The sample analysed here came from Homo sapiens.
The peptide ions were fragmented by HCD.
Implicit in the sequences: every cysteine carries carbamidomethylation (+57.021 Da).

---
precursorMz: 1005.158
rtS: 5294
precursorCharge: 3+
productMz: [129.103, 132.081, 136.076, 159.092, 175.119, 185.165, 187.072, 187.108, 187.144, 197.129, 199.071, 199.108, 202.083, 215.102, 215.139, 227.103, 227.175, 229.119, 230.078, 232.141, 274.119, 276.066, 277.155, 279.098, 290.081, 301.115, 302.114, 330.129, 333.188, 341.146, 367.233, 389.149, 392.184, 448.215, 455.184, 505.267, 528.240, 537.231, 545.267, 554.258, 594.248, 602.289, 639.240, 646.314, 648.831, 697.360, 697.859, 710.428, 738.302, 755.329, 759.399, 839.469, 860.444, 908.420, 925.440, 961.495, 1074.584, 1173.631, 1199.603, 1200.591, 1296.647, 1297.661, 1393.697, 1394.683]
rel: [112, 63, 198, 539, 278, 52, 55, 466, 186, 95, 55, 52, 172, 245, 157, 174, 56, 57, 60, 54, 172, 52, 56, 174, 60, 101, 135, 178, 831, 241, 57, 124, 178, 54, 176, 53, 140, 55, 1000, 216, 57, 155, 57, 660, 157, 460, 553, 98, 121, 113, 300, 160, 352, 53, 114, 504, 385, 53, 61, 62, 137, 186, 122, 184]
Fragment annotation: 175.12 is y(1), 232.14 is y(2), 333.19 is y(3), 341.15 is int PEN, 389.15 is int CEV, 448.22 is y(4), 528.24 is y(5)-NH3, 545.27 is y(5), 554.26 is int PENNV, 646.31 is y(6), 759.40 is y(7), 860.44 is y(8), 961.50 is y(9), 1074.58 is y(10)
Matches: {"[Acetyl]-NPENNVGLITLDNDCEVLTTLTPDTGR": "probable"}
PTMs: acetylation on the N-terminus
Elemental formula: C125H205N35O49S
Monoisotopic mass: 3012.4346 Da
Explained intensity: 42%
Backbone bonds with an ion: 10 of 26
Source protein: Putative PIP5K1A and PSMD4-like protein (PIPSL, A2A3N6)
Position in protein: 529-555
Taxon: Homo sapiens